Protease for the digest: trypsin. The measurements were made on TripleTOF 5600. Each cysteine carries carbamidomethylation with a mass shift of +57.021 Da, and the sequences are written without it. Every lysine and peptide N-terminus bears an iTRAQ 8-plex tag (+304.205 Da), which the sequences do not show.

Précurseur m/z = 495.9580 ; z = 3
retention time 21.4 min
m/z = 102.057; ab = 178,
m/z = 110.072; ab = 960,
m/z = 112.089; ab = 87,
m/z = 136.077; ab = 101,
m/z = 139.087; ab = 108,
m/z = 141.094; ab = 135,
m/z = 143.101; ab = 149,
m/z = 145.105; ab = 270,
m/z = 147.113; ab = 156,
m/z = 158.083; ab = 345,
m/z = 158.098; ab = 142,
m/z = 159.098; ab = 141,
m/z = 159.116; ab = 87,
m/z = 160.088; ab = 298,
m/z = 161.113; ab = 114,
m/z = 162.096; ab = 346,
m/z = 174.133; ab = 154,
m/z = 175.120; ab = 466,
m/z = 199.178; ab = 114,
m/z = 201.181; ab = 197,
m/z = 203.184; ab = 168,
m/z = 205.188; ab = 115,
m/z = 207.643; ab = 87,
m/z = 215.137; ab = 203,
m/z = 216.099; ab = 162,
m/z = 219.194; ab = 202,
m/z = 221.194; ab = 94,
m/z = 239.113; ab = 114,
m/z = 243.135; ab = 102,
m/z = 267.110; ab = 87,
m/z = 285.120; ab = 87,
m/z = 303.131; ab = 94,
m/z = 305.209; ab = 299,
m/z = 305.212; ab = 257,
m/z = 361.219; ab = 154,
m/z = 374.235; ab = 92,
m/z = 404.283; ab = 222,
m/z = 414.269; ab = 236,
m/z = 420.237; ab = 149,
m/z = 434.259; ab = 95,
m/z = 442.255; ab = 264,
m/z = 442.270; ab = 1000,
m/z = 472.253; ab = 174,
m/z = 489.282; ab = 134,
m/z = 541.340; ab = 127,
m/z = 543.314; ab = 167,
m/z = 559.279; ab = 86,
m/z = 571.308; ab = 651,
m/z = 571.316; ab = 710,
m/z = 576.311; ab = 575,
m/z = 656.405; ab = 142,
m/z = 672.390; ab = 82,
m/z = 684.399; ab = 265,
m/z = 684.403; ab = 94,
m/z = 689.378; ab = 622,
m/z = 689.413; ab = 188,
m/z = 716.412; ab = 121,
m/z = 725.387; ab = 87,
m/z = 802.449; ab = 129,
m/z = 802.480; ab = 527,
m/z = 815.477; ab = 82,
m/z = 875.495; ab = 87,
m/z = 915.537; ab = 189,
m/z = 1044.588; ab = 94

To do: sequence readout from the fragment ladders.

At charge 3+, a precursor m/z of 495.9580 gives a neutral mass of 1484.852 Da.

y ladder, starting at 19.018 for water plus a proton, read from the C-terminus:
y1 175.120: +156.102 = R
y 361.219: +186.099 = a gap that fits W, or S + V (order open)
y 489.282: +128.063 = Q
y 576.311: +87.029 = S
y 802.480: +226.169 = possibly L/I + L/I
Interval from the last y ion to the full peptide (MH+): 683.38 = a stretch that the mass alone does not identify

b-ion series, N-terminus onward, starting at 1.007 (a proton):
b1 442.270: +441.263 = H with the terminal +304.21
b2 571.316: +129.046 = E
b3 684.399: +113.083 = L/I

That gives HEL[226.169]SQ[186.099]R; these steps do not settle the rest. Mass does not tell L from I, so L stands for either.

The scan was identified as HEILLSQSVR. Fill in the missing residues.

LL weighs 226.168, for the gap of 226.169.
SV weighs 186.100, for the gap of 186.099.
The whole peptide comes to 1484.862 Da, against 1484.852 measured.

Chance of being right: 99%
Peak annotations: 442.270 is b1, 110.072 is H immonium, 571.316 is b2, 576.311 is y5, 802.480 is y7, 175.120 is y1, 684.399 is b3, 305.212 is intact tag, 102.057 is E immonium, 472.253 is y4-NH3, 543.314 is a2, 216.099 is internal SQ, 361.219 is y3, 656.405 is a3, 489.282 is y4, 243.135 is internal EI, 303.131 is internal SQS, 285.120 is internal SQS-H2O, 559.279 is y5-NH3